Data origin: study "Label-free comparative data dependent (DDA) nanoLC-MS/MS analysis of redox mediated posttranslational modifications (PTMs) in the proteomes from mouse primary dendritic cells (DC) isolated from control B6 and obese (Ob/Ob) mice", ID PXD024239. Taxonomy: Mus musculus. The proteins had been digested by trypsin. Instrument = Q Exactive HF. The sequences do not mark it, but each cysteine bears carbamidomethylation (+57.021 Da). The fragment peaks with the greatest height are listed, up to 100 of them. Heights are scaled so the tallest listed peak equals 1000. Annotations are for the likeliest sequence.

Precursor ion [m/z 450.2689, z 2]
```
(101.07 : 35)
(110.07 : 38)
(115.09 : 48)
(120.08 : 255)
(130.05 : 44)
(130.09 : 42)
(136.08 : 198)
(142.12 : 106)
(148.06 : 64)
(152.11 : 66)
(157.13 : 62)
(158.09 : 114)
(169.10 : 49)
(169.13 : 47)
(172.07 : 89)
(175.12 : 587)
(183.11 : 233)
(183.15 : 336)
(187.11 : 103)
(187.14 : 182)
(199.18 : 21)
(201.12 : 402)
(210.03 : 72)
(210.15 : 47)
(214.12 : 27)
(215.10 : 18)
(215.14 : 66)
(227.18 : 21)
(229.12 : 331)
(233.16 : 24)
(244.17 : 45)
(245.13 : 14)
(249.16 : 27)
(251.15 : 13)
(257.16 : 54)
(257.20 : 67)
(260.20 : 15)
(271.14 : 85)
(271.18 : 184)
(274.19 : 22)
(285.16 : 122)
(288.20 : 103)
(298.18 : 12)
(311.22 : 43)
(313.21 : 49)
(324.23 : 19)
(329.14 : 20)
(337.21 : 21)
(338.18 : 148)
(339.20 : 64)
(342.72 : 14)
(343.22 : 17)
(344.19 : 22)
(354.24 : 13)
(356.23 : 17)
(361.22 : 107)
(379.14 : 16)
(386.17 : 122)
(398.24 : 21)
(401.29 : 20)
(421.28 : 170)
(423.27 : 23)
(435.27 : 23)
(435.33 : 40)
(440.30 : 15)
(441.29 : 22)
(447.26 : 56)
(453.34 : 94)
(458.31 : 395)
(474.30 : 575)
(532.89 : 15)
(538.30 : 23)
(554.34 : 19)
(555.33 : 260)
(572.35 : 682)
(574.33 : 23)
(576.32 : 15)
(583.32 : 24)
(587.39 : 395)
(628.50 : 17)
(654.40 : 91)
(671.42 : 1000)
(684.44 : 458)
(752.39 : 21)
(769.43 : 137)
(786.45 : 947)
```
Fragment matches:
y1 175.12
y2 288.20
y3 401.29
y4 458.31
y5 572.35
y6 671.42
y7 786.45
b2 229.12
y1-NH3 158.09
y2-NH3 271.18
y4-H2O 440.30
y4-NH3 441.29
y5-NH3 555.33
y6-NH3 654.40
y7-NH3 769.43
a2 201.12
int(NG) 172.07
int(DV-CO) 187.11
int(IL-CO) 199.18
int(VN) 214.12
int(DV) 215.10
int(IL) 227.18
int(VNG) 271.14
int(NGI) 285.16
int(DVN) 329.14
int(DVNG) 386.17
int(NGIL) 398.24
Sequences that fit:
#1 IDVNGILR - 0.50
#2 IDVNGIIR - 0.50
Measured neutral mass: 898.523 Da